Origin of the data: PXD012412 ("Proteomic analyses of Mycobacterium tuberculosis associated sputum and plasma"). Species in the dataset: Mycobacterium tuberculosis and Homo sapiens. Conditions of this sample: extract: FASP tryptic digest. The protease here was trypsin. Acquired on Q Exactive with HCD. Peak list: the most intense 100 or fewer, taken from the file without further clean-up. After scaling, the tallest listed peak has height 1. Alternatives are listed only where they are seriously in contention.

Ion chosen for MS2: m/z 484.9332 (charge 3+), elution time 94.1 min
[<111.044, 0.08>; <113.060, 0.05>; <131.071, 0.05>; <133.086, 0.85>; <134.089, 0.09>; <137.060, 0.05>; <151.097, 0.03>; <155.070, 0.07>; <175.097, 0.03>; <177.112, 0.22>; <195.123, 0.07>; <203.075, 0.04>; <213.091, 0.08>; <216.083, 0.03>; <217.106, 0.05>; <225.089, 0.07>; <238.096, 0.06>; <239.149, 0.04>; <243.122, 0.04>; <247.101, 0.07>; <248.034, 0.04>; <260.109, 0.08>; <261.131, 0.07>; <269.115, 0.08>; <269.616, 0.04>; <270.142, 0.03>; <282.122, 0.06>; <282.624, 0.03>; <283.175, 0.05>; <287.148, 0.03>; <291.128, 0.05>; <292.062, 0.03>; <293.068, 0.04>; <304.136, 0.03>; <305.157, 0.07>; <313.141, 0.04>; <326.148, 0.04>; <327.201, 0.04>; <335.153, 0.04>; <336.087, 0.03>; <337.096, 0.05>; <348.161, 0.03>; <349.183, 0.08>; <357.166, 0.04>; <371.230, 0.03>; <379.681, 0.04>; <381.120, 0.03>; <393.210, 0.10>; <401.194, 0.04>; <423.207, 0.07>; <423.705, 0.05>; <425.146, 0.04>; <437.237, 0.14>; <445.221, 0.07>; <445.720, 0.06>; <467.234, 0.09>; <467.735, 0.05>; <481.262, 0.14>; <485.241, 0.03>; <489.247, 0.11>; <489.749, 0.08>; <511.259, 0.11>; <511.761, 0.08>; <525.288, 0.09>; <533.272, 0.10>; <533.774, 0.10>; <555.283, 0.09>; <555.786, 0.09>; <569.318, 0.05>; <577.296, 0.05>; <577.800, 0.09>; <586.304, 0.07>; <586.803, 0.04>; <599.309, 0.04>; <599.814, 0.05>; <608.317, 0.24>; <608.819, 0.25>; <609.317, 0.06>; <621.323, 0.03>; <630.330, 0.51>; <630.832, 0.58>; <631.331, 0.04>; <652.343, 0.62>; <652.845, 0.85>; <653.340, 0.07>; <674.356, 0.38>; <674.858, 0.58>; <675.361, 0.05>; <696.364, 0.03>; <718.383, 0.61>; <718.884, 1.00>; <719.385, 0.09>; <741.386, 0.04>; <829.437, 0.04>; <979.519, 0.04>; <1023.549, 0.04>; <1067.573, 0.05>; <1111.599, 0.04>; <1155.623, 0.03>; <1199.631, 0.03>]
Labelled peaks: none made
Peptide candidates: none found